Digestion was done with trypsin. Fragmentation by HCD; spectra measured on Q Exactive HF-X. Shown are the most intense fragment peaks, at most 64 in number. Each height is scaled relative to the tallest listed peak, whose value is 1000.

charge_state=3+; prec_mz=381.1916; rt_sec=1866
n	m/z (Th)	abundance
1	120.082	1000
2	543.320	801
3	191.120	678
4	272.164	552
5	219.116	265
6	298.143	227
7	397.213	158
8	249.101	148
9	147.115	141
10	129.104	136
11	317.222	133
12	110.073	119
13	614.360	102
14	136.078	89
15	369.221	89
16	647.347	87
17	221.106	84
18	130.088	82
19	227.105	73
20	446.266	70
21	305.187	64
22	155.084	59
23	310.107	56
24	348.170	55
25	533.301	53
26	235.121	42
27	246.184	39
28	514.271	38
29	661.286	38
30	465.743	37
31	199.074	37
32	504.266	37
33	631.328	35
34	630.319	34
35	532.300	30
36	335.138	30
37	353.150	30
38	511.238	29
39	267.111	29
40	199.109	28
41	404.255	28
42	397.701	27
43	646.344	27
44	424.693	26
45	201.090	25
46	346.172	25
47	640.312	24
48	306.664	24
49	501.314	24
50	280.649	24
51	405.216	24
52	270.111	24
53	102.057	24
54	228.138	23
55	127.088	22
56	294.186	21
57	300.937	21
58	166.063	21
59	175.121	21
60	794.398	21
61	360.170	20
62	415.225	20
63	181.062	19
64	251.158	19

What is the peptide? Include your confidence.
(-17.03)-QHVYAHEFK
Confidence in the match: near certain

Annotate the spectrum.
imm F 120.082, b2 249.101, y1 147.115, y1-H2O 129.104, imm H 110.073, imm Y 136.078, a2 221.106, y1-NH3 130.088, b3 348.170, y5 631.328, b4 511.238, y6++ 397.701, b7++ 424.693, y4++ 280.649, y3-H2O 405.216, imm E 102.057, y2 294.186, y6 794.398, b6++ 360.170
Likely co-fragmented peptide: FAPEAVK, 2+, precursor 381.22. Ions: b2 219.116, y2 246.184, y3 317.222, y4 446.266, y5 543.320, y6 614.360